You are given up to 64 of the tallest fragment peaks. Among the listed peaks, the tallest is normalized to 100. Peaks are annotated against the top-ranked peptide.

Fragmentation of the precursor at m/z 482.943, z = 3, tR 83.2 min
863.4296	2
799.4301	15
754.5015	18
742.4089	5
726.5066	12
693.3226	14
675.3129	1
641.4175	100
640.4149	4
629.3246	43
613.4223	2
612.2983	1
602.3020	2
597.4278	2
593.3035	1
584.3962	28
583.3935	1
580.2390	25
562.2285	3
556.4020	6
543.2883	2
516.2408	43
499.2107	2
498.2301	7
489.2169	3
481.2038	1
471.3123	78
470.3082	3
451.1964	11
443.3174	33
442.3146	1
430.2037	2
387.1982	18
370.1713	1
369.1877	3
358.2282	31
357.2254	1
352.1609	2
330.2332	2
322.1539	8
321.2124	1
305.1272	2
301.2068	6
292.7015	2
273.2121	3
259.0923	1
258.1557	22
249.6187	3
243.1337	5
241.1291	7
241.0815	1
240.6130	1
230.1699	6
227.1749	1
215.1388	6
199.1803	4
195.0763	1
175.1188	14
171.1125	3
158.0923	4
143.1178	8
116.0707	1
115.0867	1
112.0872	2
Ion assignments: 641.4175 (b5) | 471.3123 (b3) | 516.2408 (y4-CH4SO) | 629.3246 (y5-CH4SO) | 443.3174 (a3) | 358.2282 (b2) | 584.3962 (b4) | 580.2390 (y4) | 258.1557 (y2-CH4SO) | 754.5015 (b6) | 387.1982 (y3-CH4SO) | 799.4301 (y7-CH4SO) | 693.3226 (y5) | 175.1188 (y1) | 726.5066 (a6) | 451.1964 (y3) | 143.1178 (int GL-CO) | 322.1539 (y2) | 215.1388 (int LE-CO) | 301.2068 (b1) | 556.4020 (a4) | 230.1699 (tag ion) | 243.1337 (int LE) | 742.4089 (y6-CH4SO) | 199.1803 (int LL-CO) | 158.0923 (y1-NH3) | 562.2285 (y4-H2O) | 171.1125 (int GL) | 273.2121 (a1) | 613.4223 (a5) | 863.4296 (y7) | 330.2332 (a2) | 305.1272 (y2-NH3) | 112.0872 (imm R-NH3) | 241.0815 (int EE-H2O) | 259.0923 (int EE) | 227.1749 (int LL) | 675.3129 (y5-H2O)
Candidates:
1. (tmt)-AGLLGLLEEM(ox)R [99%]
Formula: C60[13C]4H112N15[15N]O19S
Share of listed intensity explained: 91%
Cleavages seen: 10 of 10
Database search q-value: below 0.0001
Precursor neutral mass: 1445.807 Da

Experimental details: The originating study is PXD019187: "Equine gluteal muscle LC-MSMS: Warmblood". Species sampled: Equus caballus. The sample: strain: Warmblood; material: gluteus medius muscle; mixed groups: myofibrillar myopathy and control horses in one TMT10 set; extract: RIPA buffer protein extract, tryptic peptides. The digest was prepared with trypsin. Spectra were acquired on Q Exactive HF.